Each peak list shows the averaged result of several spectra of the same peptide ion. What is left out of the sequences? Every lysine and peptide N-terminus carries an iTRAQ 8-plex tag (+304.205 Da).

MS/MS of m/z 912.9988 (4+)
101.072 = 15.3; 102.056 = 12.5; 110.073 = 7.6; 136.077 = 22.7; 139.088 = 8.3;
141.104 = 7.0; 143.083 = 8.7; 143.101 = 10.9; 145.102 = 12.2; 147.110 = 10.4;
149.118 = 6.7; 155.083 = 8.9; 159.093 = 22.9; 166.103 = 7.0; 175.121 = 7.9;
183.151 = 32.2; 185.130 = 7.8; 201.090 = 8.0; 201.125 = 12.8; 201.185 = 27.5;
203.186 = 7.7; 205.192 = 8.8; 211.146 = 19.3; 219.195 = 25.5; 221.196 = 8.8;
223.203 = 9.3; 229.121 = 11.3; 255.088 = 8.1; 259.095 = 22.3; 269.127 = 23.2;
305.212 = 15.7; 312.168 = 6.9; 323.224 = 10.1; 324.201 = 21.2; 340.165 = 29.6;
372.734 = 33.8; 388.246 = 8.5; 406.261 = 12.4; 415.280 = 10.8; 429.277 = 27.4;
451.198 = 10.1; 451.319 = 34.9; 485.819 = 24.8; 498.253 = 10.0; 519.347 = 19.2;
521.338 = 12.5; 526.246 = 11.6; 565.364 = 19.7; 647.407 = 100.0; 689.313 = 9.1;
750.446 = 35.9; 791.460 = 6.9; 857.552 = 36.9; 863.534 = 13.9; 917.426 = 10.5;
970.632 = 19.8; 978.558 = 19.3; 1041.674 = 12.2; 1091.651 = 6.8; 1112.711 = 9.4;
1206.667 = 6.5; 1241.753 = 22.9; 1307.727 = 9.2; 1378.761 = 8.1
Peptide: TLQPLLAAEPGNAWYLDLATDIDLGQNK
Assignment confidence: near certain, 99%
Mods: only the fixed ones
Calculated mass: 3647.9660 Da
Share of listed intensity explained: 63%
Backbone bonds with an ion: 17 of 27
Source protein: Beta-barrel assembly-enhancing protease (bepA, P66948)
Protein positions: 331-358
Peak identities: {"y1": 451.319, "y2": 565.364, "y4": 750.446, "y5": 863.534, "y6": 978.558, "y7": 1091.651, "y8": 1206.667, "y9": 1307.727, "y10": 1378.761, "b1": 406.261, "b2": 519.347, "b3": 647.407, "b5": 857.552, "b6": 970.632, "b7": 1041.674, "b8": 1112.711, "b9": 1241.753, "internal AA": 143.083, "internal PG": 155.083, "internal PL-28": 183.151, "internal LA": 185.130, "internal AE": 201.090, "internal LD-28": 201.125, "internal PL": 211.146, "internal LD": 229.121, "internal PGN": 269.127, "internal PGNA": 340.165, "internal PGNAW": 526.246, "internal PGNAWY": 689.313, "Q immonium": 101.072, "E immonium": 102.056, "Y immonium": 136.077, "W immonium": 159.093, "intact tag": 305.212}

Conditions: Taxon: Escherichia coli. Fragmentation was carried out by HCD.